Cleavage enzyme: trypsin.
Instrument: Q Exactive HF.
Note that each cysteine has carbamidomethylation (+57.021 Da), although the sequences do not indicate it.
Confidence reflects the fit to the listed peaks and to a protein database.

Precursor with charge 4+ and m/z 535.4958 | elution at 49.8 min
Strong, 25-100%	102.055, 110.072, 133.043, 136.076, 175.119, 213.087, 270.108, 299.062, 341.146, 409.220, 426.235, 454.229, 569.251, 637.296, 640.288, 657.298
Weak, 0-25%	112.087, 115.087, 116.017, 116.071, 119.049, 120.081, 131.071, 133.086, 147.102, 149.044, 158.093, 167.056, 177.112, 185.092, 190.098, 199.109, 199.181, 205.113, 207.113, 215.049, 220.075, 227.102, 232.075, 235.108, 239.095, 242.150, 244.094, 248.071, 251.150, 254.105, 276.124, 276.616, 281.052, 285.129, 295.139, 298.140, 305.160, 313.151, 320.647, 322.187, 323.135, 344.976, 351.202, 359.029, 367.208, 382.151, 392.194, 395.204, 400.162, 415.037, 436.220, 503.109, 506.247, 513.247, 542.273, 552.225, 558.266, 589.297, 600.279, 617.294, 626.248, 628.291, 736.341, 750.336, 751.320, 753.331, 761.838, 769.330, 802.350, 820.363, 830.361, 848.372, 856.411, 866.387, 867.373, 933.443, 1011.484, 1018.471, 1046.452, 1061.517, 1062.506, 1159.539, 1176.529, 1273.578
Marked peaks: 102.055 [imm. E], 110.072 [imm. H], 112.087 [imm. R-17], 120.081 [imm. F], 133.043 [imm. C(cam)], 136.076 [imm. Y], 158.093 [y1-17], 175.119 [y1], 185.092 [a2], 199.109 [int PE-28], 205.113 [y3^2], 207.113 [int SF-28], 213.087 [b2], 220.075 [int CS-28], 227.102 [int PE], 232.075 [int AC], 235.108 [int SF], 242.150 [int GAL], 244.094 [int DGA], 248.071 [int CS], 251.150 [int LH], 270.108 [b3], 276.124 [y4-18^2], 276.616 [y4-17^2], 285.129 [y4^2], 298.140 [int PEA], 305.160 [y2-17], 313.151 [a4], 320.647 [y5^2], 322.187 [y2], 323.135 [b4-18], 341.146 [b4], 392.194 [y3-17], 395.204 [int GSLH], 400.162 [int HFD], 409.220 [y3], 426.235 [a5], 436.220 [b5-18], 454.229 [b5], 506.247 [b10^2], 513.247 [int LHFD], 552.225 [y4-17], 569.251 [y4], 589.297 [a6], 600.279 [y15^3], 617.294 [b6], 628.291 [b12-18^2], 637.296 [b12^2], 640.288 [y5], 751.320 [y6-18], 753.331 [y13-17^2], 761.838 [y13^2], 769.330 [y6], 848.372 [y7-18], 866.387 [y7], 1011.484 [b10], 1273.578 [b12]
Peptide: PDGALYGSLHFDPEACSFR, 0.99
Formula: C95H135N25O30S; Monoisotopic mass: 2137.9527 Da; Precursor mass error: +0.6 ppm; Intensity explained: 76%; Cleavages seen: 13 of 18; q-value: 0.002; Order taken from the database: P1-D2, G7-H10, F11-D12